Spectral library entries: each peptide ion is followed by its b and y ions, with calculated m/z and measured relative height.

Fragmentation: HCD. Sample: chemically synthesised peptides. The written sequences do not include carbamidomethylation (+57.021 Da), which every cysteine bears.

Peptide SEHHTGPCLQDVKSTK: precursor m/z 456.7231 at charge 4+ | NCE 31
147.113 38 <y1>
217.082 16 <b2>
281.682 100 <y5(2+)>
325.138 16 <b6(2+)>
335.193 47 <y3>
354.141 17 <b3>
392.541 7 <y10(3+)>
411.548 11 <y11(3+)>
453.680 42 <b8(2+)>
459.766 15 <y8(2+)>
463.287 39 <y4>
491.200 9 <b4>
510.222 19 <b9(2+)>
536.603 26 <y14(3+)>
539.782 13 <y9(2+)>
574.251 9 <b10(2+)>
588.308 33 <y10(2+)>
631.765 33 <b11(2+)>
649.269 15 <b6>
667.343 11 <y12(2+)>
677.383 31 <y6>
681.299 8 <b12(2+)>
805.441 19 <y7>
906.352 9 <b8>
918.525 11 <y8>

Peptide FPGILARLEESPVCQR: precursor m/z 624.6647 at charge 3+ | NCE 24
175.119 1 <y1>
245.128 13 <b2>
302.150 5 <b3>
330.168 6 <y5(2+)>
373.684 3 <y6(2+)>
415.234 8 <b4>
463.208 2 <y3>
499.295 5 <b9(2+)>
528.318 3 <b5>
563.816 6 <b10(2+)>
599.355 1 <b6>
607.332 9 <b11(2+)>
637.320 4 <y10(2+)>
659.329 12 <y5>
672.838 18 <y11(2+)>
729.380 57 <y12(2+)>
746.361 6 <y6>
785.922 11 <y13(2+)>
814.433 100 <y14(2+)>
862.959 26 <y15(2+)>
875.404 3 <y7>

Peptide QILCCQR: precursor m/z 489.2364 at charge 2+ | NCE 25
175.119 33 <y1>
242.150 26 <b2>
303.178 5 <y2>
312.123 20 <y4(2+)>
355.234 6 <b3>
368.665 49 <y5(2+)>
463.208 56 <y3>
623.239 83 <y4>
736.323 100 <y5>

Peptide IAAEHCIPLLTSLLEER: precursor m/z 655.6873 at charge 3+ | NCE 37
175.119 38 <y1>
185.128 15 <b2>
256.166 4 <b3>
273.648 1 <y4(2+)>
304.162 56 <y2>
341.652 10 <b6(2+)>
398.195 8 <b7(2+)>
433.204 37 <y3>
446.721 23 <b8(2+)>
503.263 6 <b9(2+)>
522.267 17 <b5>
546.288 82 <y4>
559.805 1 <b10(2+)>
585.840 1 <y10(2+)>
610.329 1 <b11(2+)>
659.372 47 <y5>
682.298 73 <b6>
746.404 77 <y6>
795.382 94 <b7>
831.450 1 <b15(2+)>
847.452 100 <y7>
892.435 13 <b8>
926.485 1 <y16(2+)>
960.536 38 <y8>
1005.519 37 <b9>
1073.620 7 <y9>
1118.603 4 <b10>
1170.673 11 <y10>
1283.757 1 <y11>
1443.788 1 <y12>

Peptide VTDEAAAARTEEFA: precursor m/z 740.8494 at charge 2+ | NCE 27
201.123 37 <b2>
237.123 49 <y2>
316.150 17 <b3>
366.166 5 <y3>
445.193 20 <b4>
516.230 22 <b5>
558.270 5 <b11(2+)>
587.267 25 <b6>
596.256 4 <y5>
622.791 23 <b12(2+)>
658.304 18 <b7>
691.315 2 <y13(2+)>
696.326 4 <b13(2+)>
729.341 13 <b8>
752.357 27 <y6>
823.394 59 <y7>
885.442 15 <b9>
894.432 84 <y8>
965.469 100 <y9>
986.490 5 <b10>
1036.506 61 <y10>
1115.533 19 <b11>
1165.548 20 <y11>
1244.575 64 <b12>
1280.575 51 <y12>
1381.623 10 <y13>

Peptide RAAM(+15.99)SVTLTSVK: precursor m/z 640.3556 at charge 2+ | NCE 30
147.113 100 <y1>
246.181 33 <y2>
333.213 23 <y3>
367.187 10 <b7(2+)>
434.261 14 <y4>
474.253 9 <b9(2+)>
632.318 45 <b6>
733.366 30 <b7>
846.450 28 <b8>
947.498 13 <b9>
1034.530 50 <b10>
1133.598 43 <b11>

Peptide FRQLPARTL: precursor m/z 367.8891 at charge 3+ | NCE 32
132.102 2 <y1>
216.621 4 <b3(2+)>
233.150 3 <y2>
279.174 12 <y5(2+)>
304.177 49 <b2>
389.251 6 <y3>
432.235 57 <b3>
435.259 1 <b7(2+)>
460.288 40 <y4>
545.319 8 <b4>
557.341 100 <y5>
670.425 1 <y6>

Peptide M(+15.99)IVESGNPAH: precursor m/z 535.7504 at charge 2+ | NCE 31
156.077 72 <y1>
227.114 7 <y2>
261.127 63 <b2>
324.167 50 <y3>
356.156 1 <y7(2+)>
360.195 50 <b3>
405.691 3 <y8(2+)>
438.210 5 <y4>
462.233 1 <y9(2+)>
489.238 5 <b4>
495.231 16 <y5>
576.270 1 <b5>
582.263 43 <y6>
711.306 59 <y7>
747.334 5 <b7>
810.374 100 <y8>
923.458 6 <y9>

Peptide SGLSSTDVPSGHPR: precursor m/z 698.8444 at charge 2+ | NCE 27
145.061 1 <b2>
175.119 1 <y1>
258.145 10 <b3>
272.172 17 <y2>
345.177 9 <b4>
375.206 1 <y7(2+)>
409.231 2 <y3>
432.209 3 <b5>
466.252 2 <y4>
483.244 1 <y9(2+)>
526.760 4 <y10(2+)>
533.257 1 <b6>
553.284 3 <y5>
570.276 16 <y11(2+)>
626.818 5 <y12(2+)>
648.284 14 <b7>
650.337 100 <y6>
655.328 1 <y13(2+)>
747.352 12 <b8>
749.405 20 <y7>
864.432 19 <y8>
965.480 18 <y9>
988.458 1 <b11>
1052.512 18 <y10>
1125.517 7 <b12>
1139.544 14 <y11>

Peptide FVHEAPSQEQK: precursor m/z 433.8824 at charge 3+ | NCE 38
147.113 42 <y1>
257.126 10 <b4(2+)>
275.171 33 <y2>
292.645 6 <b5(2+)>
341.171 6 <b6(2+)>
358.682 9 <y6(2+)>
384.203 100 <b3>
404.214 13 <y3>
513.238 66 <b9(2+)>
513.246 66 <b4>
532.273 7 <y4>
584.283 81 <b5>
619.305 42 <y5>
716.357 14 <y6>
787.394 4 <y7>
916.437 5 <y8>

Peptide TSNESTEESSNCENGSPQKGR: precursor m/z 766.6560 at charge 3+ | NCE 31
189.087 23 <b2>
232.140 19 <y2>
303.130 13 <b3>
432.173 19 <b4>
585.347 32 <y5>
667.299 10 <y12(2+)>
710.815 28 <y13(2+)>
729.400 14 <y7>
775.337 49 <y14(2+)>
839.858 43 <y15(2+)>
843.443 13 <y8>
890.382 71 <y16(2+)>
933.898 100 <y17(2+)>
998.419 41 <y18(2+)>
1055.441 39 <y19(2+)>
1132.516 10 <y10>

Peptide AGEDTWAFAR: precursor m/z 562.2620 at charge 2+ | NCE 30
129.066 32 <b2>
175.119 41 <y1>
246.156 26 <y2>
258.108 22 <b3>
325.674 7 <y5(2+)>
373.135 17 <b4>
393.224 46 <y3>
464.262 100 <y4>
474.183 13 <b5>
650.341 95 <y5>
751.389 67 <y6>
866.416 63 <y7>
995.458 12 <y8>
1052.480 11 <y9>

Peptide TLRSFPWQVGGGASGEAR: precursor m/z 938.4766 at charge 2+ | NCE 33
175.119 58 <y1>
246.156 66 <y2>
371.240 20 <b3>
605.341 24 <b5>
761.354 39 <y9>
860.422 36 <y10>
888.473 24 <b7>
1016.531 21 <b8>
1115.600 14 <b9>
1174.560 20 <y12>
1271.613 100 <y13>
1418.681 18 <y14>
1505.713 32 <y15>
1630.797 43 <b16>

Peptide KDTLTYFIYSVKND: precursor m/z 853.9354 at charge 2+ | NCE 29
244.129 36 <b2>
248.088 27 <y2>
345.177 13 <b3>
376.183 100 <y3>
458.261 16 <b4>
475.251 19 <y4>
559.309 19 <b5>
562.283 31 <y5>
722.372 21 <b6>
725.346 34 <y6>
787.417 35 <b13(2+)>
838.430 21 <y7>
869.440 37 <b7>
982.524 46 <b8>
985.499 20 <y8>
1145.588 25 <b9>
1148.562 19 <y9>
1232.620 25 <b10>
1249.610 16 <y10>
1331.688 23 <b11>
1362.694 4 <y11>
1463.742 6 <y12>